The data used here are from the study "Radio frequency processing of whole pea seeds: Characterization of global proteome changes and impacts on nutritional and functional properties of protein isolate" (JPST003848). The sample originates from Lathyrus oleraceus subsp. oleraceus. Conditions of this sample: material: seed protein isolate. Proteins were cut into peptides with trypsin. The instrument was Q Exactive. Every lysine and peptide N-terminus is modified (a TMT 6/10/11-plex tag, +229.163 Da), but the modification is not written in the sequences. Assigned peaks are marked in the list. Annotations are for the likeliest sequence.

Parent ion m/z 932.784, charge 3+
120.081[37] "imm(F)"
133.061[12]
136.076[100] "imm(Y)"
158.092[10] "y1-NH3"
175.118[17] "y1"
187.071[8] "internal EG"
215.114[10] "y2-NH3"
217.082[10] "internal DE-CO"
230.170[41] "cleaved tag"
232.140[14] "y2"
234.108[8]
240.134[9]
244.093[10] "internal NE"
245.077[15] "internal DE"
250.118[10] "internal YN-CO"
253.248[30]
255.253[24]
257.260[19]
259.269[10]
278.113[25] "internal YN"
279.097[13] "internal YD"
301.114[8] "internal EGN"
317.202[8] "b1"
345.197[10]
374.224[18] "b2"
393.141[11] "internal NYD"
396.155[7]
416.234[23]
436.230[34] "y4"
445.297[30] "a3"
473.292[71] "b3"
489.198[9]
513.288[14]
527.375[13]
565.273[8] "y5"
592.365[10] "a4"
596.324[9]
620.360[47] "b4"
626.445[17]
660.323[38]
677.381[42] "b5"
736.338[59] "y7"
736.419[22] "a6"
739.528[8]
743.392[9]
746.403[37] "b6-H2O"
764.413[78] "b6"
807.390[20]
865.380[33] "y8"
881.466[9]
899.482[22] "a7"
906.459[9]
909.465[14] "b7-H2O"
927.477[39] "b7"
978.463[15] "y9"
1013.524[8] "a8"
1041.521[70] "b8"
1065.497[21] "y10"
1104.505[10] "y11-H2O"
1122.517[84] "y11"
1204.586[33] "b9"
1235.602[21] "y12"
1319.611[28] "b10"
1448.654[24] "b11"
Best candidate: SGVFGSYNYDELIGSLEGNEGFGR - near certain, 99%
Mods: only the fixed ones
Chemical formula: C121[13C]4H183N30[15N]O42
Calculated mass: 2795.3241 Da
Explained intensity: 80%
Bonds covered: 21 of 23
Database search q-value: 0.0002
Precursor neutral mass: 2795.330 Da